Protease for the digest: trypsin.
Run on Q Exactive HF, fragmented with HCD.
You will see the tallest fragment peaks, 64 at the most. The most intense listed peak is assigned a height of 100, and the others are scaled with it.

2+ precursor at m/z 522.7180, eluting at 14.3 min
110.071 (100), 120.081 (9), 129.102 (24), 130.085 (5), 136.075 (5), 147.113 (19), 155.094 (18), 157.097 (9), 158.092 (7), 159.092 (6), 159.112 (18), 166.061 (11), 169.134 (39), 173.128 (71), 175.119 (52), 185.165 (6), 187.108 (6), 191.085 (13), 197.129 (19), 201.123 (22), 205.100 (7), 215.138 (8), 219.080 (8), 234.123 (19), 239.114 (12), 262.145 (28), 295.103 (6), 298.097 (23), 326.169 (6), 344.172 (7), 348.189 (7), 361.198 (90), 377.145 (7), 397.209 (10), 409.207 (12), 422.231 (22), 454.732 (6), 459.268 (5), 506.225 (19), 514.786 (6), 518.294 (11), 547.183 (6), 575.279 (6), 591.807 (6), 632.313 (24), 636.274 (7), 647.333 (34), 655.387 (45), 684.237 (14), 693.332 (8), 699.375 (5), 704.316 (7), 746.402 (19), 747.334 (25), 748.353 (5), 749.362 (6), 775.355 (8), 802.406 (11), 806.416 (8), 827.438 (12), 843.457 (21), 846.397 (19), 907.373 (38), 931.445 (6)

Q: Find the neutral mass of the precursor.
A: Using (m/z − 1.00728) × 2, the mass is 1043.421 Da.

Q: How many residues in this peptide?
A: It contains 8 residues.

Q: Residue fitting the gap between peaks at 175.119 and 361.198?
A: The interval measures 186.079 and matches tryptophan (W), residue mass 186.079.

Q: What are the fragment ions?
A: 175.12 y1, 361.20 y2, 632.31 y5, 747.33 y6, 907.37 y7, 298.10 b2, 684.24 b6, 158.09 y1-NH3, 344.17 y2-NH3, 110.07 Imm-H, 159.09 Imm-W

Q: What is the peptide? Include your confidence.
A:
- HC[Carbamidomethyl]N[Deamidated]GVDWR, 99%

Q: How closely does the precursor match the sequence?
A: Calculation gives m/z 522.7194, hence an error of -2.7 ppm.

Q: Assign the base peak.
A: The peak at m/z 110.071 belongs to Imm-H, i.e. the immonium ion of histidine.

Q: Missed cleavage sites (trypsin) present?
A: No, none.